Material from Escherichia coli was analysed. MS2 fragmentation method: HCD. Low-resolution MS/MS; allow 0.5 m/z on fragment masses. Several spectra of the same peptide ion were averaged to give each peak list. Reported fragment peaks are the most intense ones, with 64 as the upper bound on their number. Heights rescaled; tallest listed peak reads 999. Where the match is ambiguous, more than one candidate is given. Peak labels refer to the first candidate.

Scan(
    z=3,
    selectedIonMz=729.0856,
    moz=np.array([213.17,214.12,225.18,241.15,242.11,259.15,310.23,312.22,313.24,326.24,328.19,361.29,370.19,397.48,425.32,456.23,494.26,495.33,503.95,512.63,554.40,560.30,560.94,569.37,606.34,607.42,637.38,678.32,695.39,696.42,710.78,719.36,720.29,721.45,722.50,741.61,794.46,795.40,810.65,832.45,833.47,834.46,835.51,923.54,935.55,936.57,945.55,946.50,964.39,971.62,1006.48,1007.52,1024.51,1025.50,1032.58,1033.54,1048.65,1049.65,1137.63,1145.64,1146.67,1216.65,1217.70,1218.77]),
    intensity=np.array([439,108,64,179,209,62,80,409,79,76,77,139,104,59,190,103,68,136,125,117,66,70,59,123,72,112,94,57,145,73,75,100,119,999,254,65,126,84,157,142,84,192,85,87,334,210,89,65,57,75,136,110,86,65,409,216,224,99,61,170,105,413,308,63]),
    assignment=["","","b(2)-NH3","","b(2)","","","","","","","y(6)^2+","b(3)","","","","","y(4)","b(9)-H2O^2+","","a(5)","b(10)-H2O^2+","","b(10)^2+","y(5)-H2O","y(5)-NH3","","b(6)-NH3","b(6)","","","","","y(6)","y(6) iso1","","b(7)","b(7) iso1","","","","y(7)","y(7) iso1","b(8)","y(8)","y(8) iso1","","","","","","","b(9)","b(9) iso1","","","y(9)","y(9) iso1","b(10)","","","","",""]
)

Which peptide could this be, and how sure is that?
LQQPDIVETLITLPETQL[+6.0201]K
Confidence in the match: 99%

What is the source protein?
PTS system galactitol-specific EIIA component (gatA, P69828), residues 120 to 138.

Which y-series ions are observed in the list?
y4, y6, y7, y8 and y9.

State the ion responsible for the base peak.
m/z 721.45 is identified as y(6), representing the last 6 residues (PETQLK), charge 1+.